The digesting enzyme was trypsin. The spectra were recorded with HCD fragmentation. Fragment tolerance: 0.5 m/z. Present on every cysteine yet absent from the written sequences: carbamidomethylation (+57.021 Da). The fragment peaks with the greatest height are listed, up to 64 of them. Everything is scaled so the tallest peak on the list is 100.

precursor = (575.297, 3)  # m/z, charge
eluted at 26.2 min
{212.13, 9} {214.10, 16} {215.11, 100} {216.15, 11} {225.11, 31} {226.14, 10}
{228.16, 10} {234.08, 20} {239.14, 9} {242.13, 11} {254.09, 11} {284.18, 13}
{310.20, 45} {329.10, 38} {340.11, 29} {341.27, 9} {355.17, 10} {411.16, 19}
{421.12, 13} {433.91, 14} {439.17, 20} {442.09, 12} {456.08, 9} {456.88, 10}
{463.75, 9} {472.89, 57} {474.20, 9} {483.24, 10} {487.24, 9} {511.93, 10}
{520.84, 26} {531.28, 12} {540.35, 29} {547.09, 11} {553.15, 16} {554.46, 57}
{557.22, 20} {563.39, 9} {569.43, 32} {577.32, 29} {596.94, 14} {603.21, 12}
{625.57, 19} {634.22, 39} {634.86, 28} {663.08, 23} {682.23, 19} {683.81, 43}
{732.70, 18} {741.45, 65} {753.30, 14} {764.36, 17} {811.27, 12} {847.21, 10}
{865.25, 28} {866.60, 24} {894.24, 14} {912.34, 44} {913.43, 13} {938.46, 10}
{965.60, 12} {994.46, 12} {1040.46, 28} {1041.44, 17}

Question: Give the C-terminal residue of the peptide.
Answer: K, lysine.

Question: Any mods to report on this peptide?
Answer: No.

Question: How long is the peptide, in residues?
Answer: A total of 14 residues.

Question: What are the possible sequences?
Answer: ELDVNIKTEKDEYK [very strong]

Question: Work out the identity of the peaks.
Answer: 215.11: a2, 741.45: y12++, 310.20: y2, 912.34: y7, 683.81: y11++, 634.22: y10++, 569.43: parent-H2O+++, 225.11: b2-H2O, 340.11: b3-H2O, 1040.46: y8, 520.84: y8++, 439.17: y3, 682.23: y5, 1041.44: y8 iso1, 421.12: y3-H2O, 811.27: y6, 456.88: y7++

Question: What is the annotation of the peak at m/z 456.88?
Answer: m/z 456.88: y7++, the last 7 residues (TEKDEYK), charge 2+.

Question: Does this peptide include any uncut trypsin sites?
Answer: Yes, 2; the enzyme did not cut after K7 and K10.

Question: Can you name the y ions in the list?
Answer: y2, y3, y5, y6, y7, y8, y10, y11 and y12.